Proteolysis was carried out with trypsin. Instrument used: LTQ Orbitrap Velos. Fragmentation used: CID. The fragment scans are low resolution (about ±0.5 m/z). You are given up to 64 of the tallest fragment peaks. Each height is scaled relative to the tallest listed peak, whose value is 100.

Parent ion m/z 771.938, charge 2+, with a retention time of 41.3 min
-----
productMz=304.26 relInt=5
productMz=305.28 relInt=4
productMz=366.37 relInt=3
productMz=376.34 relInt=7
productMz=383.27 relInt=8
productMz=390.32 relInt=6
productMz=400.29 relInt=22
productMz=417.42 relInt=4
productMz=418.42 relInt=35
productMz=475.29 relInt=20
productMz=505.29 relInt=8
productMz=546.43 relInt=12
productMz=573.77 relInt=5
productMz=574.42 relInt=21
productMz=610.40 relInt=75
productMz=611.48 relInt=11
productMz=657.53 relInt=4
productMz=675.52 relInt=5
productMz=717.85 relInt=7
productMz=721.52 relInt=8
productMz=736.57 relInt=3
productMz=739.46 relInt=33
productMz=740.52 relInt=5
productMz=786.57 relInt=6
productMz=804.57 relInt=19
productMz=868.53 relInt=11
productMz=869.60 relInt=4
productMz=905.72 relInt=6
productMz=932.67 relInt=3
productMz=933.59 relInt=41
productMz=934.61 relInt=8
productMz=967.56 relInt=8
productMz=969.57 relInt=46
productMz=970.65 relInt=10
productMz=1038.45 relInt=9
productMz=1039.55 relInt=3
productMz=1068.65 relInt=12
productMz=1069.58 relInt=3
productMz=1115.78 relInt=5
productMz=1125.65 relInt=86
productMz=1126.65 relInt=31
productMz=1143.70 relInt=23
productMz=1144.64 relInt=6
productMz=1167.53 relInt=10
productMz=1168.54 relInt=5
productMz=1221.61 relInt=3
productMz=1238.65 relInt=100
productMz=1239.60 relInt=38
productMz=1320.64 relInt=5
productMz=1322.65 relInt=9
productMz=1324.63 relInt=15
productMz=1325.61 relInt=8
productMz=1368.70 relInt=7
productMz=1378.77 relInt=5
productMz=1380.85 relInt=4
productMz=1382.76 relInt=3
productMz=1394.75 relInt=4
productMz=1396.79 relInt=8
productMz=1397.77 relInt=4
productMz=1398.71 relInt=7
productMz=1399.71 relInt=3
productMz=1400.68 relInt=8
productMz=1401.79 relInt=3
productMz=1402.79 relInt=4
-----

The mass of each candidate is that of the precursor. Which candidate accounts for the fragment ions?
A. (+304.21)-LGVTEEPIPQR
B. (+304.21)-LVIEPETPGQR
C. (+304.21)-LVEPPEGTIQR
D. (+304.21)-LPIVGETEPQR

(+304.21)-LGVTEEPIPQR, choice A. Count of matched b and y ions: 16 for A, 3 for B, 6 for C and 5 for D.

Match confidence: near certain
Labelled peaks:
- y3, 400.29
- y5, 610.40
- y6, 739.46
- y7, 868.53
- y8, 969.57
- y9, 1068.65
- y10, 1125.65
- b1, 418.42
- b2, 475.29
- b3, 574.42
- b4, 675.52
- b5, 804.57
- b6, 933.59
- b8, 1143.70
- b10, 1368.70
- y3-NH3, 383.27
- y6-H2O, 721.52
- b4-H2O, 657.53
- b5-H2O, 786.57
- a1, 390.32
- a3, 546.43
- a8, 1115.78
- y5 13C, 611.48
- y6 13C, 740.52
- y7 13C, 869.60
- b6 13C, 934.61
- y8 13C, 970.65
- y9 13C, 1069.58
- y10 13C, 1126.65
- b8 13C, 1144.64